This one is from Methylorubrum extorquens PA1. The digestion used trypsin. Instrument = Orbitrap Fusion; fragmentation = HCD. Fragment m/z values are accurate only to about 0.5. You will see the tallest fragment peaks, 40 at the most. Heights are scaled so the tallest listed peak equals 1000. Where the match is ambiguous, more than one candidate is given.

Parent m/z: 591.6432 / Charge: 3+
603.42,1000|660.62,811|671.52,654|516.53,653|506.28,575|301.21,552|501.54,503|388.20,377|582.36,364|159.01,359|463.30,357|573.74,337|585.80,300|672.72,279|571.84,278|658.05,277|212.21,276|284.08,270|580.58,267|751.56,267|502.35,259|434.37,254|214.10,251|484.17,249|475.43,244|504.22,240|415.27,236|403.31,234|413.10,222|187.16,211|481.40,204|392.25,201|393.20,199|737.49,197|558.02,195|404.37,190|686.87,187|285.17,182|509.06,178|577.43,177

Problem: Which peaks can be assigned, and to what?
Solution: 301.21 [y3], 388.20 [y4], 501.54 [y5], 671.52 [y7], 509.06 [y10^2], 504.22 [b4], 603.42 [b5], 660.62 [b6], 516.53 [b9^2], 580.58 [b11^2], 187.16 [y2-NH3]

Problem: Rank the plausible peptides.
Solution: RTM(ox)VVGPNC(cam)AGIISPGK, high, 99%

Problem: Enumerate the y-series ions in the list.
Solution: y3, y4, y5, y7 and y10.

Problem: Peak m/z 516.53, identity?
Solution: That's b9^2 at m/z 516.53, in other words the first 9 residues (RTMVVGPNC), charge 2+.

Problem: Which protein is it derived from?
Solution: Succinate--CoA ligase [ADP-forming] subunit alpha (mtkB, A0A1S1P988), residues 120 to 136.